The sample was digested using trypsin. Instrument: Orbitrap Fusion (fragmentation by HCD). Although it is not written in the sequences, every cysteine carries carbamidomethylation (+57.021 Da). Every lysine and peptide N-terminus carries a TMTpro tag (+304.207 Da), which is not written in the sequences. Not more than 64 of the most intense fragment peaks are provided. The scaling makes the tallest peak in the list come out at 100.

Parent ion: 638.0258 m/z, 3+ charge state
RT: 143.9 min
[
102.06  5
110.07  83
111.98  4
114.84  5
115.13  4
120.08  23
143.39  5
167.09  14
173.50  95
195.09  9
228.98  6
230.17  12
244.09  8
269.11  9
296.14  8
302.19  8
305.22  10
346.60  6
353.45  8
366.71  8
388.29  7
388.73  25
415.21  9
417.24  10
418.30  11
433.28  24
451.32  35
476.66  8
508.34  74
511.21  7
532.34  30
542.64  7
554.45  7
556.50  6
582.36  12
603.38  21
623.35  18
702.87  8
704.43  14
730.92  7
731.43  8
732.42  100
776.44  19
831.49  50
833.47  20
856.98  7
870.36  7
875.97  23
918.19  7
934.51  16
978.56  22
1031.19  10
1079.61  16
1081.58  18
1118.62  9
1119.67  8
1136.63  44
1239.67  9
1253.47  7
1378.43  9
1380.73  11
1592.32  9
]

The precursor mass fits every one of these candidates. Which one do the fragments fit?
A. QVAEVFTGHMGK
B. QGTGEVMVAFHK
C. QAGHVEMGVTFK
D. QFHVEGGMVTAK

Select A (QVAEVFTGHMGK). b and y ions that find a matching peak: 18 for A, 2 for B, 2 for C and 2 for D.

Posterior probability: 0.99
Fragment matches:
- 102.06: Imm-E
- 110.07: Imm-H
- 120.08: Imm-F
- 167.09: internal-GH-CO
- 195.09: internal-GH
- 269.11: internal-HM
- 296.14: internal-TGH
- 305.22: tag ion
- 388.73: y4++
- 417.24: y5++
- 433.28: b1
- 451.32: y1
- 508.34: y2
- 532.34: b2
- 603.38: b3
- 702.87: b10++
- 704.43: a4
- 732.42: b4
- 776.44: y4
- 831.49: b5
- 833.47: y5
- 934.51: y6
- 978.56: b6
- 1079.61: b7
- 1081.58: y7
- 1118.62: b8-H2O
- 1136.63: b8
- 1380.73: y10